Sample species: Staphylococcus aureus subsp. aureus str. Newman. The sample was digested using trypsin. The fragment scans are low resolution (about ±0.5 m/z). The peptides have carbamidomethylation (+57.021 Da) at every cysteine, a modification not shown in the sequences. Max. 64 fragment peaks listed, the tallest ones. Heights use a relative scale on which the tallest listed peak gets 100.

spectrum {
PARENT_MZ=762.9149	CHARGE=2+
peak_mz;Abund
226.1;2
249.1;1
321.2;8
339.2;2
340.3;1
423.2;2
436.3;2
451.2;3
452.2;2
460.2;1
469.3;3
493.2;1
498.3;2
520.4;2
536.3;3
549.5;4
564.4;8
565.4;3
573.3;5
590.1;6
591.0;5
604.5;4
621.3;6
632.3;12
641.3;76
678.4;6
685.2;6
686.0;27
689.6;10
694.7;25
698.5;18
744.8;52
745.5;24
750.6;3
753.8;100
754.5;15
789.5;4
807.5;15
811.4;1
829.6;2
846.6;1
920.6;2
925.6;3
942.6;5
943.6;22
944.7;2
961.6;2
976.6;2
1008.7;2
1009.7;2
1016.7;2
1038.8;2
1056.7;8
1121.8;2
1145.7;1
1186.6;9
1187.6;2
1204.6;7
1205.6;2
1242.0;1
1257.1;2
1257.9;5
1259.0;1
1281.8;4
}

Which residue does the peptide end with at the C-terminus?
Lysine (K).

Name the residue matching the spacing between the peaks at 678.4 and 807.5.
Gap of 129.1 observed, consistent with residue mass 129.0 for glutamate (E).

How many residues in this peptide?
12 amino acid residues.

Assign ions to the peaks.
precursor-H2O++ at 753.8 | y(10)++ at 641.3 | b(11)++ at 686.0 | y(7) at 943.6 | y(11)++ at 698.5 | y(6) at 807.5 | y(10)-H2O++ at 632.3 | y(11)-H2O++ at 689.6 | b(10)-H2O at 1186.6 | y(2) at 321.2 | b(5)-H2O at 564.4 | y(8) at 1056.7 | b(10) at 1204.6 | y(5) at 678.4 | y(6)-H2O at 789.5 | y(4) at 549.5 | y(10) at 1281.8 | b(4) at 469.3 | b(4)-H2O at 451.2 | y(7)-H2O at 925.6 | b(10) iso1 at 1205.6 | b(8) at 976.6 | y(3) at 436.3 | y(7) iso1 at 944.7 | b(2)-H2O at 226.1

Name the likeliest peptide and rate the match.
ENPQIK(+8)EEIDR(+10)K(+8) (confident, 99%)

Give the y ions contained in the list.
y2, y3, y4, y5, y6, y7, y8, y10 and y11.

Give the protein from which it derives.
Protein RecA (recA, A6QGI4), residues 310 to 321.

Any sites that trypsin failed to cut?
Zero missed sites.